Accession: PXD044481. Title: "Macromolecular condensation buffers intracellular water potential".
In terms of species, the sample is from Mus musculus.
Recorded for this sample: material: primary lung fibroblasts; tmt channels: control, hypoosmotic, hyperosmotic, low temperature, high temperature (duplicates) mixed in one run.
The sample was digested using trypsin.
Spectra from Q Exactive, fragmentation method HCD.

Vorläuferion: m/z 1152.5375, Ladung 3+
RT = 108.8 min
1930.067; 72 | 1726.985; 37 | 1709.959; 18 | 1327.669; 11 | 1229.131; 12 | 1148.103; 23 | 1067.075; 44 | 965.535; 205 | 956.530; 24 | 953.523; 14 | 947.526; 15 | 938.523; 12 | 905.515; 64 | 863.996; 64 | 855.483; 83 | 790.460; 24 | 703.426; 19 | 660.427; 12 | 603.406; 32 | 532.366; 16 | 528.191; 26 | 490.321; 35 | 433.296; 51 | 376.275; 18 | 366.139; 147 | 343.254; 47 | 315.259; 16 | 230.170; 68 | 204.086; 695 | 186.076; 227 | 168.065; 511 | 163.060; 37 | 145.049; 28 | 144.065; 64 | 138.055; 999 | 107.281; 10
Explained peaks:
- y1 +K[+229.1629], 376.275
- y2 +G, 433.296
- y3 +V, 532.366
- y5 +GN, 703.426
- y6 +S, 790.460
- y7 +Y, 953.523
- b1 +[+229.1629]-L, 343.254
- b2 +F, 490.321
- b3 +L, 603.406
- b4 +G, 660.427
- a1, 315.259
- HexNAc fragment, 138.055
- HexNAc fragment, 144.065
- HexNAc-2H2O, 168.065
- HexNAc-H2O, 186.076
- HexNAc, 204.086
- HexHexNAc, 366.139
- Hex2HexNAc, 528.191
- Y0++, 863.996
- Y1++, 965.535
- Y2++, 1067.075
- Y3++, 1148.103
- Y4++, 1229.131
- Y0, 1726.985
- Y1, 1930.067
- tag ion, 230.170
Leading candidate: [+229.1629]-LFLGNYSGNVGK[+229.1629] with an N-glycan of about 1728 Da, composition not settled, taking the precursor as the M+1 isotope peak, probability 0.90